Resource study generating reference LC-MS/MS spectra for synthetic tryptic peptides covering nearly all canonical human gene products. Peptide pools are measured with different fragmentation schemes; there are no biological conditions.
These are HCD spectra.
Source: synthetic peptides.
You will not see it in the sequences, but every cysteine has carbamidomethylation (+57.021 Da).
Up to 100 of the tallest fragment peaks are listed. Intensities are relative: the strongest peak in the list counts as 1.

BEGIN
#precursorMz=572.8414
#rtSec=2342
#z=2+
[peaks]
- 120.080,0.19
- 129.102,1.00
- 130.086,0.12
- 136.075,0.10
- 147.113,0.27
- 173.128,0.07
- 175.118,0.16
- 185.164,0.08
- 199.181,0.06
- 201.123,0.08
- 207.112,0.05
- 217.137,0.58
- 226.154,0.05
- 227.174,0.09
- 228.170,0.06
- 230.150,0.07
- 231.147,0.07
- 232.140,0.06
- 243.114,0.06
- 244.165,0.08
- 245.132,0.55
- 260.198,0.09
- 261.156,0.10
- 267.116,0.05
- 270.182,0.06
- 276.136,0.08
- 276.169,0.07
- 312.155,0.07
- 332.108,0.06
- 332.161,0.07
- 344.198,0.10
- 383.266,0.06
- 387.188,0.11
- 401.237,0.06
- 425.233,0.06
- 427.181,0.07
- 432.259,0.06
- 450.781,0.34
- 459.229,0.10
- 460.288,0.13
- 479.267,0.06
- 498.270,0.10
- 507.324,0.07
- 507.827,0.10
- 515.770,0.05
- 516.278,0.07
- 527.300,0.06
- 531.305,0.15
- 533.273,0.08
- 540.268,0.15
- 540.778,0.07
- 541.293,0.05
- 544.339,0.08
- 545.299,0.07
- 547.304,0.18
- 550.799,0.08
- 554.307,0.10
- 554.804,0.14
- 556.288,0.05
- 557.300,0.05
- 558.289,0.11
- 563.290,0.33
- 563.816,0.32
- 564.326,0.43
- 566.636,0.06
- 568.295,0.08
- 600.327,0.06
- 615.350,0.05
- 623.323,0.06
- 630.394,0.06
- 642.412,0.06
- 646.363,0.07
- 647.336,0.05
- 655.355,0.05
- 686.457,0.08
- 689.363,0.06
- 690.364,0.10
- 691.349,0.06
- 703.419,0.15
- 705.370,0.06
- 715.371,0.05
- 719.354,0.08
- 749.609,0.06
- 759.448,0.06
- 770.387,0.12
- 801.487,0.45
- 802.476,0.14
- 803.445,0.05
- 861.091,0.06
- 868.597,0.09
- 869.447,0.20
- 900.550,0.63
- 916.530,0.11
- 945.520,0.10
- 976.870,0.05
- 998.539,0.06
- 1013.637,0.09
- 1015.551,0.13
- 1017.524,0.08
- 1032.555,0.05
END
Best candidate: MLVDLLAKNK (confidence 0.99)
Modified residues: none
Error: -0.3 ppm
Explained intensity: 42%
Bond coverage: 7 of 9
Interpreted peaks:
- 147.113: y1
- 261.156: y2
- 460.288: y4
- 686.457: y6
- 801.487: y7
- 900.550: y8
- 450.781: y8^2
- 1013.637: y9
- 507.324: y9^2
- 245.132: b2
- 344.198: b3
- 459.229: b4
- 129.102: y1-H2O
- 130.086: y1-NH3
- 554.307: b5-H2O
- 217.137: a2
- 564.326: precursor-NH3^2